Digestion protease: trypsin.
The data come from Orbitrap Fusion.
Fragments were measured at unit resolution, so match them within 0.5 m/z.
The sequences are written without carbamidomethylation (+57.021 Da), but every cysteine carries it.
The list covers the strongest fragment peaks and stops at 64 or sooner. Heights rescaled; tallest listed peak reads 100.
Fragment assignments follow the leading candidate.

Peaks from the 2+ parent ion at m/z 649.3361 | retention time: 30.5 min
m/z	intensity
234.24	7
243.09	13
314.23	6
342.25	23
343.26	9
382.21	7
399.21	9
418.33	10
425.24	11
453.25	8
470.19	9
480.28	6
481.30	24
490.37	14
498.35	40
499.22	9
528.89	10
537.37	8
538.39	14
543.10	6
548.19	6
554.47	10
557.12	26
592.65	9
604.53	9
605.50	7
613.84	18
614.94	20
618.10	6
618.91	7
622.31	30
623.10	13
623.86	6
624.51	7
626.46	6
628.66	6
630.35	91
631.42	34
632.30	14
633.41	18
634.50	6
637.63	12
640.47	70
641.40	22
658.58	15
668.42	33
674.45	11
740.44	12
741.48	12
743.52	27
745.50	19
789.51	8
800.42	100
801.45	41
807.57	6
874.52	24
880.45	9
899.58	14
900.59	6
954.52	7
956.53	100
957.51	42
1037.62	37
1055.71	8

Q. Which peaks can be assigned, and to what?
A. {"418.33": "y3 +WGR", "630.35": "y5 +PD", "743.52": "y6 +L", "800.42": "y7 +G", "899.58": "y8 +V", "956.53": "y9 +G", "1055.71": "y10 +V", "557.12": "y11++ +G", "592.65": "y12++ +A", "243.09": "b3 +NAG", "342.25": "b4 +V", "399.21": "b5 +G", "498.35": "b6 +V", "668.42": "b8 +GL", "880.45": "b10 +PD", "382.21": "b5-NH3", "480.28": "b6-H2O", "481.30": "b6-NH3", "537.37": "b7-H2O", "538.39": "b7-NH3", "314.23": "a4", "640.47": "parent-H2O++", "499.22": "b6 isotope", "631.42": "y5 isotope", "801.45": "y7 isotope", "900.59": "y8 isotope", "957.51": "y9 isotope"}

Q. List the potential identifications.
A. NAGVGVGLPDWGR 99%

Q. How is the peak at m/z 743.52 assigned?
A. Peak m/z 743.52 -> y6: the last 6 residues (LPDWGR), charge 1+.

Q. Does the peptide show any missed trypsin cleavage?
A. None were missed.

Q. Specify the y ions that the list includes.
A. y3, y5, y6, y7, y8, y9, y10, y11 and y12.

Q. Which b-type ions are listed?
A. b3, b4, b5, b6, b8 and b10.